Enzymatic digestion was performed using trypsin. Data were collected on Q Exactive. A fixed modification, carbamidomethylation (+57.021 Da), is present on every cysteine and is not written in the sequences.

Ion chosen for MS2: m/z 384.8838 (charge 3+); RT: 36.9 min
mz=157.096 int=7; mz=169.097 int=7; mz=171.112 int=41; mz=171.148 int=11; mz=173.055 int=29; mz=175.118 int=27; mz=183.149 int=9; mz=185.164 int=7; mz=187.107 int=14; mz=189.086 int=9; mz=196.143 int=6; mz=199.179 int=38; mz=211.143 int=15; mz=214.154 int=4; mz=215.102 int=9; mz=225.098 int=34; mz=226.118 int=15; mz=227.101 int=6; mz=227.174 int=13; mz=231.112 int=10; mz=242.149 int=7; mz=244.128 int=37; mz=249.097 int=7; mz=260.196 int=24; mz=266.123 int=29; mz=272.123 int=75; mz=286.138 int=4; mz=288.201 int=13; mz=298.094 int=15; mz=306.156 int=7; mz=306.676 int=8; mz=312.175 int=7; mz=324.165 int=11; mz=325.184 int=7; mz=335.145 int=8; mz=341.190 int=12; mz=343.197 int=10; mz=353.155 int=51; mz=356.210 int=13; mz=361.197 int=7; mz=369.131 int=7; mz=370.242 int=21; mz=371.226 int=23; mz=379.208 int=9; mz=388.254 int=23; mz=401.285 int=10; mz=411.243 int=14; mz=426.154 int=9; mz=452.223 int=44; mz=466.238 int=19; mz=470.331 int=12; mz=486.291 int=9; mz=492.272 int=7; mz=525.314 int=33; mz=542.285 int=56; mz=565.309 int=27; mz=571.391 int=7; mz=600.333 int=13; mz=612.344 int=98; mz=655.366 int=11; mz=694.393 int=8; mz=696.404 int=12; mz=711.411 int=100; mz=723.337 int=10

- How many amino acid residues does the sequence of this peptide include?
  Residue count: 11.

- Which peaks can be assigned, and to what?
  y2+ = 260.196; y3+ = 388.254; y4+ = 525.314; y5+ = 612.344; y5++ = 306.676; y6+ = 711.411; y6++ = 356.210; b2+ = 171.112; b3+ = 286.138; y3-H2O+ = 370.242; y3-NH3+ = 371.226; p-NH3+++ = 379.208; internal VDG = 272.123; internal VSH-H2O = 306.156; internal VSH = 324.165; internal SHQ-H2O = 335.145; internal GVVS = 343.197; internal SHQ = 353.155; internal VSHQ = 452.223; internal SHQI = 466.238

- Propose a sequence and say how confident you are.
  AVDGVVSHQIK [very high]